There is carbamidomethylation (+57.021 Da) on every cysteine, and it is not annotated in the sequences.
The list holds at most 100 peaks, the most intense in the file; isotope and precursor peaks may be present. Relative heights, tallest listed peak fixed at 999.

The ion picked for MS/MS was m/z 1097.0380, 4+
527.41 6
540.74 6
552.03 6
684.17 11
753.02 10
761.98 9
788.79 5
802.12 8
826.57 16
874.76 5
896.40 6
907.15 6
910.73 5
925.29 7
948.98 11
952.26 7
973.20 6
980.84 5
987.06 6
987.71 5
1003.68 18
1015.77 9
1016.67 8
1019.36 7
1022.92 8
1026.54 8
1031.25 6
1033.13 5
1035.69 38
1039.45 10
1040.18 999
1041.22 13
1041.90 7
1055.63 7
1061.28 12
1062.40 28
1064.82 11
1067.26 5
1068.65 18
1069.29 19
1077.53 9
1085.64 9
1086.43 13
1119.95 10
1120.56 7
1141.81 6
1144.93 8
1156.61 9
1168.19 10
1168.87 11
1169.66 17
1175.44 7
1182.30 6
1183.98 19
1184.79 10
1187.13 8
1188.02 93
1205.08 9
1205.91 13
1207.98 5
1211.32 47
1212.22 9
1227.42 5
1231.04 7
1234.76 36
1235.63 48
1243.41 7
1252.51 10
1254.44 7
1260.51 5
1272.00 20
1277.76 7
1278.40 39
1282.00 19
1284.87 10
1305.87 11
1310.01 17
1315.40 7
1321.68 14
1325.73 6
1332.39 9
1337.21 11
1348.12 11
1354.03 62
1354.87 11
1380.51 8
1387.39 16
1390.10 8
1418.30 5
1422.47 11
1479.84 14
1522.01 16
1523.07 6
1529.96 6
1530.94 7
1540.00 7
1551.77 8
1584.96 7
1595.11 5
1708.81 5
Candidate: no peptide assigned
Precursor neutral mass: 4384.123 Da

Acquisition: This one is from Mus musculus. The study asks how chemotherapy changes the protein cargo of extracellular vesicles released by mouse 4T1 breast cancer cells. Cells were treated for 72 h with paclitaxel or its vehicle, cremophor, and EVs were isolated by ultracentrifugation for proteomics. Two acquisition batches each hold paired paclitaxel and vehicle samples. Sample conditions: strain: 4T1; material: extracellular vesicles; treatment: paclitaxel; time: 72 h; medium: EV-depleted medium with 5% FBS. Instrument: LTQ Orbitrap Elite. Fragments were measured at unit resolution, so match them within 0.5 m/z.